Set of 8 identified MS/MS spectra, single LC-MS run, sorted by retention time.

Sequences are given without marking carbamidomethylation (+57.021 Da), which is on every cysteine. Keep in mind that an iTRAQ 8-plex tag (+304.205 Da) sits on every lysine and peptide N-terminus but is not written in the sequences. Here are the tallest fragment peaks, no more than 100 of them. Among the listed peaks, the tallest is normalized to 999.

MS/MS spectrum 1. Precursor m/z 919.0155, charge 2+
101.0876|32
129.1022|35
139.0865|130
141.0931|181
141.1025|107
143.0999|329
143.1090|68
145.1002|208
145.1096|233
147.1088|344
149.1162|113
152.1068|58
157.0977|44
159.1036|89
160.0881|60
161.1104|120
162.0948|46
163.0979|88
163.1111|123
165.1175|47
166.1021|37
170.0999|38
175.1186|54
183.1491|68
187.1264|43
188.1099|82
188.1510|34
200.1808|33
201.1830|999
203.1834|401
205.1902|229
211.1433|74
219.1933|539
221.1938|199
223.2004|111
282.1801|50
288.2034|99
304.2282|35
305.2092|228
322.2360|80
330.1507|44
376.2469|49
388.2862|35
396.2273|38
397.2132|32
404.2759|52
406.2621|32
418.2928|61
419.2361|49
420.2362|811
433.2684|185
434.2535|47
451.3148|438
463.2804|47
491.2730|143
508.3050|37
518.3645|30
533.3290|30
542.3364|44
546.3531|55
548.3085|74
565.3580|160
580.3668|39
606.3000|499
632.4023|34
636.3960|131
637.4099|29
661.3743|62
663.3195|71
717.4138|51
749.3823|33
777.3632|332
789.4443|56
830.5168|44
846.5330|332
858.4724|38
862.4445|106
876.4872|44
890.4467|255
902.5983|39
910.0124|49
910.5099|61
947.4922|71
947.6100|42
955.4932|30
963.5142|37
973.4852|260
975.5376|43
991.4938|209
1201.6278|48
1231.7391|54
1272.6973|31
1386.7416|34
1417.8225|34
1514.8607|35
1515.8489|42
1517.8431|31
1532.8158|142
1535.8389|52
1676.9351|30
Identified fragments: y1 (451.3148), y2 (565.3580), y3 (636.3960), y5 (846.5330), b1 (420.2362), b2 (491.2730), b3 (606.3000), b4 (663.3195), b5 (777.3632), b6 (890.4467), b7 (991.4938), b9 (1201.6278), b7-H2O (973.4852), a2 (463.2804), p-H2O++ (910.0124), internal PLA (282.1801), cleaved tag (305.2092), p-H2O++ 13C (910.5099)
Assignment: DADGNLTPLANK
Chance of being right: 99%
Not ruled out: n/a
Intensity explained: 35%; Cleavages seen: 10 of 11; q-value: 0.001

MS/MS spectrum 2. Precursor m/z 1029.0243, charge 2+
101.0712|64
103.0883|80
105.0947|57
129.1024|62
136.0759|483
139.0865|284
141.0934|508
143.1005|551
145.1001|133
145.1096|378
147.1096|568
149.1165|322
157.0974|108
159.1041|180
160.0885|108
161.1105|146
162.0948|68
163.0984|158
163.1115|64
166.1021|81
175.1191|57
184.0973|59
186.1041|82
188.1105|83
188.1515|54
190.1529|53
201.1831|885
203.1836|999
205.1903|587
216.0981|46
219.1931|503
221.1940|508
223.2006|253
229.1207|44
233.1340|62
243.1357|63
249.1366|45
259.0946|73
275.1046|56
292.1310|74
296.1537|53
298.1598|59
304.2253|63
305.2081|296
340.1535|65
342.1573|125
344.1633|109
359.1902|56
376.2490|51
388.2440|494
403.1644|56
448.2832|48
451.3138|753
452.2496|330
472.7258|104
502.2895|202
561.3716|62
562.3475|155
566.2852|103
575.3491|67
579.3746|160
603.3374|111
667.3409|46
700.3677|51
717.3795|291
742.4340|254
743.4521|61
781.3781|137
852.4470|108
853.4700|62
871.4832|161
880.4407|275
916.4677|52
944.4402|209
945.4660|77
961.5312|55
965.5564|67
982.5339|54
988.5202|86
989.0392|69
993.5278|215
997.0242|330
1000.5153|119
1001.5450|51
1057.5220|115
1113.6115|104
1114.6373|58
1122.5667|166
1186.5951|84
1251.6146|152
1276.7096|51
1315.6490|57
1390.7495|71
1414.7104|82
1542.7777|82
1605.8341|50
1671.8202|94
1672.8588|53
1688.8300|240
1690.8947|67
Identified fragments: y1 (451.3138), y2 (579.3746), y3 (742.4340), y4 (871.4832), y5 (1000.5153), y6 (1113.6115), y10 (1605.8341), b1 (452.2496), b2 (566.2852), b3 (667.3409), b4 (781.3781), b5 (944.4402), b6 (1057.5220), b7 (1186.5951), y2-NH3 (562.3475), y4-H2O (853.4700), y5-H2O (982.5339), b2-CH4SO (502.2895), b3-CH4SO (603.3374), b4-CH4SO (717.3795), b5-CH4SO (880.4407), b6-CH4SO (993.5278), b7-CH4SO (1122.5667), b8-CH4SO (1251.6146), p-CH4SO++ (997.0242), immonium Q (101.0712), immonium Y (136.0759)
Assignment: M(ox)NTNYLEEYQK
Chance of being right: 99%
Not ruled out: n/a
Intensity explained: 31%; Cleavages seen: 10 of 10; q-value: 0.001

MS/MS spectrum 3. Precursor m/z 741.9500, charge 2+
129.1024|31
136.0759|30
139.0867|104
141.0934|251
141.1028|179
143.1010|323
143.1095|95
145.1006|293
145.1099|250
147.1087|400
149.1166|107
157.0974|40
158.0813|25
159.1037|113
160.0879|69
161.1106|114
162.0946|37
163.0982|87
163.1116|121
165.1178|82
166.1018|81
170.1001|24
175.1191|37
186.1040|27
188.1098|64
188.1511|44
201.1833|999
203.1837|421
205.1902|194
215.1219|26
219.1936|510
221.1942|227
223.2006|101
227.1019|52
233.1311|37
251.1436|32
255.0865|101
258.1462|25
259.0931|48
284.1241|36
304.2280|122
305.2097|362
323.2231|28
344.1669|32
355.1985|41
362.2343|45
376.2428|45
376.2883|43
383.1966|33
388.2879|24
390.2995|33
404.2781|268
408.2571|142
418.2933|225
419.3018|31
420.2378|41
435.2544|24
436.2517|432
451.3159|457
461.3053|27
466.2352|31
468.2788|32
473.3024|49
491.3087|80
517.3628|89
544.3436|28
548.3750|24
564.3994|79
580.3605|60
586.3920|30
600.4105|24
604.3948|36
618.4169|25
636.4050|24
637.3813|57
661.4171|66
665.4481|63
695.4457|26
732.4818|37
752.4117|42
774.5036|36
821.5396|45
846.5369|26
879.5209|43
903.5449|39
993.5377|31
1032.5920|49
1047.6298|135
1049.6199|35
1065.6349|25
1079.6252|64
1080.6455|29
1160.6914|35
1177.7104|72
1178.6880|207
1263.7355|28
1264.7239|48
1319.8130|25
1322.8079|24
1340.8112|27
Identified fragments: y1 (451.3159), y2 (580.3605), y5 (879.5209), y7 (1079.6252), b1 (404.2781), b2 (491.3087), b3 (604.3948), b4 (661.4171), b5 (774.5036), b6 (903.5449), b7 (1032.5920), b2-H2O (473.3024), b3-H2O (586.3920), a1 (376.2883), cleaved tag (305.2097)
Assignment: VSLGLEEK
Chance of being right: 90%
Not ruled out: n/a
Intensity explained: 16%; Cleavages seen: 7 of 7; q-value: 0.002

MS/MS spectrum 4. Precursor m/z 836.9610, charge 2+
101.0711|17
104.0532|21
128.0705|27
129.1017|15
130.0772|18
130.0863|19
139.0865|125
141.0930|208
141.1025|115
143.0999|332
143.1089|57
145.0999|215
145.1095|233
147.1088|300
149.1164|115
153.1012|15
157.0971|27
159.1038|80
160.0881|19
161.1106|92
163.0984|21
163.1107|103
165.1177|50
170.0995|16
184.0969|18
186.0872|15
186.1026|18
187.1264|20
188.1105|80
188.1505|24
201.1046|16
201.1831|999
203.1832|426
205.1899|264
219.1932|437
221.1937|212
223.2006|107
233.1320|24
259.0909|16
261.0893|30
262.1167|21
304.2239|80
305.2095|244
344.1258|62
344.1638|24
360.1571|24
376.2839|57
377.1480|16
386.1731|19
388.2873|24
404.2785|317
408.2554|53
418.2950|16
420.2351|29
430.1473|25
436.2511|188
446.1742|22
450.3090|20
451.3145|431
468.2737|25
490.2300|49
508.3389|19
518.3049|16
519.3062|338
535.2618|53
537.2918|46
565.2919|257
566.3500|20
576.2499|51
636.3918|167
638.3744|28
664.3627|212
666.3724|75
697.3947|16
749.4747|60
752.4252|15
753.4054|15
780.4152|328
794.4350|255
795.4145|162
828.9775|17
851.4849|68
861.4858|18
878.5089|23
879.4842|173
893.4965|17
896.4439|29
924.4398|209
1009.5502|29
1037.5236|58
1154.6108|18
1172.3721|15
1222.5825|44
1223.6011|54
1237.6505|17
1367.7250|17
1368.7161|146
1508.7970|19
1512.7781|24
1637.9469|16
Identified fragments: y1 (451.3145), y4 (794.4350), y5 (893.4965), y7 (1154.6108), b1 (404.2785), b2 (519.3062), b3 (666.3724), b4 (780.4152), b5 (879.4842), a1 (376.2839), a3 (638.3744), a4 (752.4252), a5 (851.4849), internal PMD (344.1258), immonium M (104.0532), cleaved tag (305.2095)
Assignment: VDFNVPMDK
Chance of being right: 99%
Not ruled out: n/a
Intensity explained: 25%; Cleavages seen: 6 of 8; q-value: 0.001

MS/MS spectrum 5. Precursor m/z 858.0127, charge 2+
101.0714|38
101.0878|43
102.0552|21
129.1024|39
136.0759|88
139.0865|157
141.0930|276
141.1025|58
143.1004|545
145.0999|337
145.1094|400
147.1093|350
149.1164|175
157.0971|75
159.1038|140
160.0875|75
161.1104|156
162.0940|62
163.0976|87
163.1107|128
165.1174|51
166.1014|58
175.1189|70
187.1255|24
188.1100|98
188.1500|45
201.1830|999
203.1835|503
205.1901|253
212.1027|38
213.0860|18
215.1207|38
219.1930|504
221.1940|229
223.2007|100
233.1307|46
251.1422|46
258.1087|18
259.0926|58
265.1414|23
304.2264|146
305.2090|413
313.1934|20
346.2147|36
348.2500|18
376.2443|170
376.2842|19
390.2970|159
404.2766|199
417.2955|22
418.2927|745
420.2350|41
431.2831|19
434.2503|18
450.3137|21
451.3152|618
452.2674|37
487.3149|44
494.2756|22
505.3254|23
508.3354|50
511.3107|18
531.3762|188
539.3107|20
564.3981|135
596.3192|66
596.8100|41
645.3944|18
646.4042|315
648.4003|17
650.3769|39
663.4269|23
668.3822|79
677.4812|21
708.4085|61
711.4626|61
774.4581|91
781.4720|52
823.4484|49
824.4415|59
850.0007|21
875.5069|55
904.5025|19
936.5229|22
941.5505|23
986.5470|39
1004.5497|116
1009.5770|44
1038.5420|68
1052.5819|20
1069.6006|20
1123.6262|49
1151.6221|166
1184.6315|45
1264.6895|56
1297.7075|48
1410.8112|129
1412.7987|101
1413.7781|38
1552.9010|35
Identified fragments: y1 (451.3152), y2 (564.3981), y3 (711.4626), y5 (941.5505), y6 (1069.6006), y7 (1184.6315), y8 (1297.7075), b1 (418.2927), b2 (531.3762), b3 (646.4042), b4 (774.4581), b5 (875.5069), b6 (1004.5497), b7 (1151.6221), b8 (1264.6895), y6-NH3 (1052.5819), b6-H2O (986.5470), a1 (390.2970), a7 (1123.6262), immonium Q (101.0714), immonium E (102.0552), cleaved tag (305.2090)
Assignment: ILDQTEFIK
Chance of being right: 99%
Not ruled out: n/a
Intensity explained: 29%; Cleavages seen: 8 of 8; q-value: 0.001

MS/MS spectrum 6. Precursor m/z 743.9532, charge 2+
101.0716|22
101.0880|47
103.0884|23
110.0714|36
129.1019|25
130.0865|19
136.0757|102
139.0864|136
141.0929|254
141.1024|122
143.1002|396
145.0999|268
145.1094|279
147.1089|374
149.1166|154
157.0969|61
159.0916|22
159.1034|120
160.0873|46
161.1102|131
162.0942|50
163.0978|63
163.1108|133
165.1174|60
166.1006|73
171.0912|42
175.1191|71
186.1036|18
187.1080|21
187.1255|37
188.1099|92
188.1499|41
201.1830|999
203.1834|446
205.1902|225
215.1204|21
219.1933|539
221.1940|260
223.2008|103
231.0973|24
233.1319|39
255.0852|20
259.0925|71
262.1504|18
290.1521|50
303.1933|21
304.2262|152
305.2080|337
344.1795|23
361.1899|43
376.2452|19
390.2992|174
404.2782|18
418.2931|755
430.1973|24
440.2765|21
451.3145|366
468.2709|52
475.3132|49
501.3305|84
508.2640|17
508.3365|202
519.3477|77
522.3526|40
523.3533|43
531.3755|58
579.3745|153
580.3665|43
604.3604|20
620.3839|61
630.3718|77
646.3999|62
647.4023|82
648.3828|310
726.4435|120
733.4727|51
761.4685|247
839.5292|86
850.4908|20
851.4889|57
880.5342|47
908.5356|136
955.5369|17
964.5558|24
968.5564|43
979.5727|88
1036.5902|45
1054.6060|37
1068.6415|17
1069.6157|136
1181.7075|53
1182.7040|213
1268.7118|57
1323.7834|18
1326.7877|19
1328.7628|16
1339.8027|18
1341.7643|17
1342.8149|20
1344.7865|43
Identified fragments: y1 (451.3145), y2 (508.3365), y3 (579.3745), y4 (726.4435), y5 (839.5292), y6 (968.5564), y7 (1069.6157), b1 (418.2931), b2 (519.3477), b3 (648.3828), b4 (761.4685), b5 (908.5356), b6 (979.5727), b7 (1036.5902), b2-H2O (501.3305), b3-H2O (630.3718), a1 (390.2992), a3 (620.3839), a4 (733.4727), internal TEL (344.1795)
Assignment: LTELFAGK
Chance of being right: 99%
Not ruled out: n/a
Intensity explained: 29%; Cleavages seen: 7 of 7; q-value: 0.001

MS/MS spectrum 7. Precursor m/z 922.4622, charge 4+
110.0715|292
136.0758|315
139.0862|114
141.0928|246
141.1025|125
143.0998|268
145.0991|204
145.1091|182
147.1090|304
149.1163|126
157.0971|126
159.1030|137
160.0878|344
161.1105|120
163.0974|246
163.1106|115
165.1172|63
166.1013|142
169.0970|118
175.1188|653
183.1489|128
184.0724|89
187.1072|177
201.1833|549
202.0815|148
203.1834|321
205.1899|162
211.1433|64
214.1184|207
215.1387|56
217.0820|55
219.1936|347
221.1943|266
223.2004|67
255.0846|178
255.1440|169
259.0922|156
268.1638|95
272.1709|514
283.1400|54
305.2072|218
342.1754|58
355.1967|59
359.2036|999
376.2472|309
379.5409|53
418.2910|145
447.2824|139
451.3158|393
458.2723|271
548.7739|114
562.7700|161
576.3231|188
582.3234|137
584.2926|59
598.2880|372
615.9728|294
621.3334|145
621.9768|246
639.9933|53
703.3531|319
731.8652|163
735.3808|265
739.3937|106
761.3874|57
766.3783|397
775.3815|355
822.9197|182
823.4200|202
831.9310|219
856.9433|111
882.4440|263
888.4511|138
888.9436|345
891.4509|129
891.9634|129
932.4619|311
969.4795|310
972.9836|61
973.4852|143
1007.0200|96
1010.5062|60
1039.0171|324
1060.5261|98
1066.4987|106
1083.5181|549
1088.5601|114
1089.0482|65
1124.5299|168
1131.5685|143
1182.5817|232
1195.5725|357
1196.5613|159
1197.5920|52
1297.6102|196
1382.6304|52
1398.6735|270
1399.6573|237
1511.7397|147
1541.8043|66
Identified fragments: y1 (175.1188), y2 (272.1709), y3 (359.2036), y4 (458.2723), y5 (621.3334), y6 (735.3808), y7 (882.4440), y8 (969.4795), y9 (1083.5181), y10 (1182.5817), y11 (1297.6102), y12 (1398.6735), y13 (1511.7397), b1 (376.2472), b2 (447.2824), b3 (576.3231), b4 (739.3937), b7 (1124.5299), b7++ (562.7700), b8 (1195.5725), b8++ (598.2880), b10++ (703.3531), b11++ (731.8652), b12++ (775.3815), b13++ (831.9310), b14++ (888.9436), b15++ (932.4619), b17++ (1010.5062), b18++ (1039.0171), b19++ (1088.5601), y2-NH3 (255.1440), y3-NH3 (342.1754), y9-NH3 (1066.4987), y20-H2O++ (1060.5261), b8-CH4SO (1131.5685), b12-H2O++ (766.3783), b13-H2O++ (822.9197), b16-H2O++ (972.9836), b16-NH3++ (973.4852), internal AP-CO (141.1025), internal VG (157.0971), internal AP (169.0970), internal PL-CO (183.1489), internal NS-H2O (184.0724), internal SV (187.1072), internal NS (202.0815), internal PL (211.1433), internal VN (214.1184), internal IT (215.1387), internal TD (217.0820), internal PLG (268.1638), internal PLGS (355.1967), internal PLGSLN (582.3234), immonium H (110.0715), immonium Y (136.0758), b13-H2O++ 13C (823.4200)
Assignment: AAEYM(ox)THAPLGSLNSVGGVITDVNSFNYVSPR
Chance of being right: 99%
Not ruled out: n/a
Intensity explained: 62%; Cleavages seen: 27 of 31; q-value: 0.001

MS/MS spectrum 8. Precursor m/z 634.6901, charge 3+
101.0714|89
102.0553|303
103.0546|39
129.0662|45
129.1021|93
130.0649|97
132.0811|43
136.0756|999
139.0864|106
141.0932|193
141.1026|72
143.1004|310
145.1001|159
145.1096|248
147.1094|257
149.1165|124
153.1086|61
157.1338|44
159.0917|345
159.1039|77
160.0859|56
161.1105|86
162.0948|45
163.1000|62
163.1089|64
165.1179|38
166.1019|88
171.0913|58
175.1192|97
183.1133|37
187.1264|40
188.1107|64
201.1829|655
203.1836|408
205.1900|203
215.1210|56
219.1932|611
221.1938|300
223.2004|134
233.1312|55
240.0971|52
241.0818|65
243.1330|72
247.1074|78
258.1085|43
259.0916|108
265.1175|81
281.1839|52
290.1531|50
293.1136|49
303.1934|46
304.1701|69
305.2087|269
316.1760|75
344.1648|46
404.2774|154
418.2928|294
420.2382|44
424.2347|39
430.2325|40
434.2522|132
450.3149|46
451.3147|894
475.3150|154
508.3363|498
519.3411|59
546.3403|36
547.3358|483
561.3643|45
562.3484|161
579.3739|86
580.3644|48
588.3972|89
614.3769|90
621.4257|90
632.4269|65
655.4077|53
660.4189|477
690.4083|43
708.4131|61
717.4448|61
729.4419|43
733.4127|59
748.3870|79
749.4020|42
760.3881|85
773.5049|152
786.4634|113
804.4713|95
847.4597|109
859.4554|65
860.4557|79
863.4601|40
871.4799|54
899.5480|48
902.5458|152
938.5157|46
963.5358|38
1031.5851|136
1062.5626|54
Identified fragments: y1 (451.3147), y2 (579.3739), y3 (708.4131), y4 (871.4799), b1 (418.2928), b2 (547.3358), b3 (660.4189), b4 (773.5049), b5 (902.5458), b6 (1031.5851), y2-H2O (561.3643), y2-NH3 (562.3484), y3-H2O (690.4083), a2 (519.3411), a3 (632.4269), immonium Q (101.0714), immonium E (102.0553), immonium Y (136.0756), cleaved tag (305.2087)
Assignment: LELLEEYEQK
Chance of being right: 99%
Not ruled out: n/a
Intensity explained: 35%; Cleavages seen: 9 of 9; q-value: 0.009

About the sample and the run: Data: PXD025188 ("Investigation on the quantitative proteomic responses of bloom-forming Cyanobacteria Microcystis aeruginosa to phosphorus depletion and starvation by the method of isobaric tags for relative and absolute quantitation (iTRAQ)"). This sample is of Microcystis aeruginosa origin. Cells ground in liquid nitrogen, TCA/acetone precipitation, SDT lysis, FASP trypsin digestion, 8-plex iTRAQ labelling, pooled, SCX fractionation into 15 fractions, C18 nanoLC-MS/MS (60 min) on Q Exactive, positive mode, top-10 HCD. Experimental condition: strain: FACHB-905; material: cells; medium: BG-11 with varied phosphorus; time: 7 days; mixed conditions: phosphorus 5.4 mg/L (2 replicates), 0.054 mg/L (3 replicates), 0 mg/L (3 replicates); fraction: SCX fraction 6. Protease for the digest: trypsin. Spectra were recorded on Q Exactive HF using HCD fragmentation.